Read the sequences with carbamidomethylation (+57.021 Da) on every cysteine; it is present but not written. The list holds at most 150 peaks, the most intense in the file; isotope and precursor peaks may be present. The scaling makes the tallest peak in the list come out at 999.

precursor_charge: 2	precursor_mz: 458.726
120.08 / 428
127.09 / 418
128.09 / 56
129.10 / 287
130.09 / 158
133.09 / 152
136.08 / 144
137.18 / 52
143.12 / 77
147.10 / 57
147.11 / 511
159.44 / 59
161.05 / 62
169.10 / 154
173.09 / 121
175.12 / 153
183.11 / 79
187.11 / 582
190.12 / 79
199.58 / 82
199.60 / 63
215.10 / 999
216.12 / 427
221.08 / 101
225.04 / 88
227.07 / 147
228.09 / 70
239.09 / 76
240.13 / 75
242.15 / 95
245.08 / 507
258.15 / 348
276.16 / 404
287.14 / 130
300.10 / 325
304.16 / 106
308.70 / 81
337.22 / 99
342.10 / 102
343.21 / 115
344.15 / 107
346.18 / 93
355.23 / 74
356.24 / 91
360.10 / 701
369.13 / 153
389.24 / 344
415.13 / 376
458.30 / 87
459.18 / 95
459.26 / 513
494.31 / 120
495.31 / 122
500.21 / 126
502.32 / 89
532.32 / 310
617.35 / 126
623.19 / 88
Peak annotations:
- 129.10: y1-H2O
- 130.09: y1-NH3
- 147.11: y1
- 258.15: y2-H2O
- 276.16: y2
- 300.10: b3
- 389.24: y3
- 415.13: b4
- 502.32: y4
- 617.35: y5
Ranking:
* (pyro)-QGMDIIEK: very high, 99%
PTMs: cyclisation to pyroglutamate on the N-terminus; Formula: C39H65N9O14S; Calculated monoisotopic mass: 915.4372 Da; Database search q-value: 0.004

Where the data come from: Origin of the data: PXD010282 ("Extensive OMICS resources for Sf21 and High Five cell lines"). Organisms in this study: Spodoptera frugiperda and Trichoplusia ni. Conditions of this sample: strain: High Five; material: cells; extract: tryptic peptides, high pH reversed-phase prefractionated; method: MaxQuant Andromeda peak list, HCD FTMS. Digestion: trypsin. The software merged each recognised isotope cluster into one peak at charge 1.